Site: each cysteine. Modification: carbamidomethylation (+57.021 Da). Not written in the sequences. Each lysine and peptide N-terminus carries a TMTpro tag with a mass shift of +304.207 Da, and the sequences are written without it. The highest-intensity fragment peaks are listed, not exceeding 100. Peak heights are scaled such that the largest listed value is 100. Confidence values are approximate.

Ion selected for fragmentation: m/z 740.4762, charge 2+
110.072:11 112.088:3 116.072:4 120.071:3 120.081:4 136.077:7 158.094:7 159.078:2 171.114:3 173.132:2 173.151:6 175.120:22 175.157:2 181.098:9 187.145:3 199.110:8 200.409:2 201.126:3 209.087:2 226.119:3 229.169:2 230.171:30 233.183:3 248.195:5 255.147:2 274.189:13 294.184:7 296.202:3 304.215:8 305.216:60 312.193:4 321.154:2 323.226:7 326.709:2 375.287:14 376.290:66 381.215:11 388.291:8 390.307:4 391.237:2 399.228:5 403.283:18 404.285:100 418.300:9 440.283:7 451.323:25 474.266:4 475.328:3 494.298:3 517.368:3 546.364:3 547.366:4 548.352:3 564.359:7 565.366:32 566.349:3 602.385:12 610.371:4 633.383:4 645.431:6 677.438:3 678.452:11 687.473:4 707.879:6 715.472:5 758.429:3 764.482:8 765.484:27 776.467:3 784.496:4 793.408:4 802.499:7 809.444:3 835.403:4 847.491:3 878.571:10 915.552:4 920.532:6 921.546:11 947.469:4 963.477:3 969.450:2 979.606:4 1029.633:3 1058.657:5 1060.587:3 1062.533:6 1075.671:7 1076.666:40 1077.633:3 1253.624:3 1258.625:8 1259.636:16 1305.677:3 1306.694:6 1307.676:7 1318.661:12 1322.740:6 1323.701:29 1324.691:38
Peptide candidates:
1. VPTISINK: very strong
Elemental formula: C55[13C]14H120N12[15N]4O18
Calculated monoisotopic mass: 1478.9318 Da
Share of listed intensity explained: 45%
Stretches of unproven order: P2-T3
Fragment annotation: PTI-H2O internal (294.184); tag ion (305.216); PTI internal (312.193); a1 (376.290); PTIS internal (399.228); b1 (404.285); y1 (451.323); y2 (565.366); b3 (602.385); y3 (678.452); a4 (687.473); b4 (715.472); y4 (765.484); b5-H2O (784.496); b5 (802.499); y5 (878.571); b7 (1029.633); y7-H2O (1058.657); y7 (1076.666)
Likely co-fragmented peptide: IVQMTEAEVR/2 at m/z 740.41, with y1 (175.120); y2 (274.189); b2 (517.368); b3 (645.431); b4 (776.467); y7 (835.403); y9 (1062.533)

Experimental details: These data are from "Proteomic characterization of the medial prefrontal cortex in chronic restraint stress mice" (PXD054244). Species sampled: Mus musculus. Experimental condition: material: medial prefrontal cortex. The digest was prepared with trypsin. Tandem mass spectra were obtained on Orbitrap Fusion Lumos.